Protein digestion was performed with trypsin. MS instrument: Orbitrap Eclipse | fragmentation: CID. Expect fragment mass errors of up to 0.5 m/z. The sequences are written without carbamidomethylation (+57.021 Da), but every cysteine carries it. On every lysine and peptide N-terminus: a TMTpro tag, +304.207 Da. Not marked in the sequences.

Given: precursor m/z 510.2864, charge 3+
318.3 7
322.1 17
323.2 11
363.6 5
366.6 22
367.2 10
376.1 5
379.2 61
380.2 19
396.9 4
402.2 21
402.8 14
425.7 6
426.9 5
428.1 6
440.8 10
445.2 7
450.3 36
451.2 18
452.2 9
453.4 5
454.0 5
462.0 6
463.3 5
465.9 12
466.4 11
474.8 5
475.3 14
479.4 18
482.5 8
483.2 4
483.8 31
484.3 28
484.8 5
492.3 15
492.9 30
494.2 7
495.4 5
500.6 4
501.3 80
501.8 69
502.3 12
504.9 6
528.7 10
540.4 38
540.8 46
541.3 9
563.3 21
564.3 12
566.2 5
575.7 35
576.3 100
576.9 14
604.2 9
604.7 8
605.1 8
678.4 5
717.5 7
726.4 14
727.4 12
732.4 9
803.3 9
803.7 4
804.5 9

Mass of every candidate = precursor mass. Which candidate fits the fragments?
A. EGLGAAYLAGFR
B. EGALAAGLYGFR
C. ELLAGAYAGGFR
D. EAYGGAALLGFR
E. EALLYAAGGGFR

Candidate A. b and y ions with a match: 10 for A, 4 for B, 2 for C, 7 for D and 6 for E.

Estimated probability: 0.99
Matched peaks: 322.1 (y2), 363.6 (y6^2+), 379.2 (y3), 380.2 (y3 13C), 402.2 (b6^2+), 450.3 (y4), 483.8 (b7^2+), 540.4 (b8^2+), 563.3 (y5), 575.7 (b9^2+), 726.4 (y6), 732.4 (b5)